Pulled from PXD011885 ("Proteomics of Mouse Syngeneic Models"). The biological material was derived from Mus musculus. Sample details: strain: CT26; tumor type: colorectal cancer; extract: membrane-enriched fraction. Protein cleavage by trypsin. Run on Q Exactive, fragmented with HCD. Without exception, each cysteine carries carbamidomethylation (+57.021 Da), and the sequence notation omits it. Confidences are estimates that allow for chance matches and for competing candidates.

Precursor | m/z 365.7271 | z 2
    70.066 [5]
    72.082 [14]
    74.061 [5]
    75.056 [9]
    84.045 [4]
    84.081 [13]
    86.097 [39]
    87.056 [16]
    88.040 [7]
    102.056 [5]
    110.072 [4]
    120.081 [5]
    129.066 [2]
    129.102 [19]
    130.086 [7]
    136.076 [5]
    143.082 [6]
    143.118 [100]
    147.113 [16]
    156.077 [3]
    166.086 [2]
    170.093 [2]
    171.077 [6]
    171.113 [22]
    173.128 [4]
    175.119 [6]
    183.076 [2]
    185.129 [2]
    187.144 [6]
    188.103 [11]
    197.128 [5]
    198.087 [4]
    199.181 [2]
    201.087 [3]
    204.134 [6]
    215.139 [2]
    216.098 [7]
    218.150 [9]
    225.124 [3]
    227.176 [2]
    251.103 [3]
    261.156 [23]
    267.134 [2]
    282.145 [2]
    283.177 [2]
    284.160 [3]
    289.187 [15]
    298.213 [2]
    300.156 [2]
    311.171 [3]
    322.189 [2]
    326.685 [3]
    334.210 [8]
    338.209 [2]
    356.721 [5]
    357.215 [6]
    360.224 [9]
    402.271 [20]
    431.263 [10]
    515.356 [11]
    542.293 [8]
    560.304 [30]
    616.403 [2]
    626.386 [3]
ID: NTIIAAK (98%)
Modified residues: none; Formula: C32H59N9O10; Calculated mass: 729.4385 Da; Error: +1.6 ppm; Matched intensity: 37%; Measured neutral mass: 729.440 Da
Peaks accounted for: 86.097 = imm. L/I; 402.271 = y4+; 129.102 = y1-H2O+; 87.056 = a1+; 147.113 = y1+; 289.187 = y3+; 84.081 = imm. K-NH3; 188.103 = a2+; 515.356 = y5+; 218.150 = y2+; 130.086 = y1-NH3+; 216.098 = b2+; 357.215 = precursor-NH3++; 356.721 = precursor-H2O++; 74.061 = imm. T; 198.087 = b2-H2O+; 311.171 = b3-H2O+; 616.403 = y6+; 298.213 = IIA internal